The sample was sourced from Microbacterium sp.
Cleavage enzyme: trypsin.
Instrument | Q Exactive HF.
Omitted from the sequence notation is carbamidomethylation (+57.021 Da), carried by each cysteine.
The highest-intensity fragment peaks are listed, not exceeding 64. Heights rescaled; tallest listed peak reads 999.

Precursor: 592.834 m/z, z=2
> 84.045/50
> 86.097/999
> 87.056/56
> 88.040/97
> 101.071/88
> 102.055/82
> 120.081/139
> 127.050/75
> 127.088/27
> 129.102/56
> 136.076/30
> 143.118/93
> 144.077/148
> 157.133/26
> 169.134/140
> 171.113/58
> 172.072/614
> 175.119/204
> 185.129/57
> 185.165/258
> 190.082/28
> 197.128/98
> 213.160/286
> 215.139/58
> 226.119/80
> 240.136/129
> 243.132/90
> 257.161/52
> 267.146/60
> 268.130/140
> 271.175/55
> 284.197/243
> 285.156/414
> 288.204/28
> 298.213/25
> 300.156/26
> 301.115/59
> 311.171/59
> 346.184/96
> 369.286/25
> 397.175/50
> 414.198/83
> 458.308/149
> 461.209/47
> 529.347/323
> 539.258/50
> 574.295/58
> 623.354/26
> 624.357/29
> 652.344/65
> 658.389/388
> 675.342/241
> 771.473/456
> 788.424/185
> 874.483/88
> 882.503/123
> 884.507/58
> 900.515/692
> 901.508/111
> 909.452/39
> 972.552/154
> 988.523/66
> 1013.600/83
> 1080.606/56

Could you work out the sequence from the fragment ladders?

Precursor (2+) at m/z 592.834: neutral mass 1183.653 Da.

y series, C-terminal end first, starting from the mass of water plus a proton (19.018):
y1 175.119: +156.101 = R
y2 288.204: +113.085 = L/I
y4 458.308: +170.104 = possibly A + V, or G + L/I (order not shown)
y5 529.347: +71.039 = A
y6 658.389: +129.042 = E
y7 771.473: +113.084 = L/I
y8 900.515: +129.042 = E
y9 1013.600: +113.085 = L/I
Subtract the last y ion from the whole peptide (MH+): 171.06 = possibly G + N (order not shown)

b ions in order from the N-terminus, measured from a proton (1.007):
b2 172.072: +171.065 = possibly G + N (order not shown)
b3 285.156: +113.084 = L/I
b4 414.198: +129.042 = E

Sequence with mass gaps: (171.065 Da)LELEA(170.104 Da)LR. Leu and Ile weigh the same, so both are written L.

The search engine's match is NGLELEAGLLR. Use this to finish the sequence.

171.065: NG, 171.064 by calculation
170.104: GL, 170.106 by calculation
The whole peptide comes to 1183.656 Da, against 1183.653 measured.

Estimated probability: 99%
Ions assigned: 175.119: y1 | 288.204: y2 | 458.308: y4 | 529.347: y5 | 658.389: y6 | 771.473: y7 | 900.515: y8 | 1013.600: y9 | 172.072: b2 | 285.156: b3 | 414.198: b4 | 271.175: y2-NH3 | 882.503: y8-H2O | 267.146: b3-H2O | 268.130: b3-NH3 | 397.175: b4-NH3 | 87.056: a1 | 144.077: a2 | 257.161: a3 | 143.118: int GL-CO | 171.113: int GL | 215.139: int LE-CO | 243.132: int LE | 300.156: int GLE | 84.045: imm E-H2O | 86.097: imm L/I | 102.055: imm E
Probable second peptide in the scan: VLALITLDNGR/2 at m/z 592.85, with 213.160: b2 | 284.197: b3 | 346.184: y3 | 461.209: y4 | 574.295: y5 | 675.342: y6 | 788.424: y7 | 901.508: y8 | 972.552: y9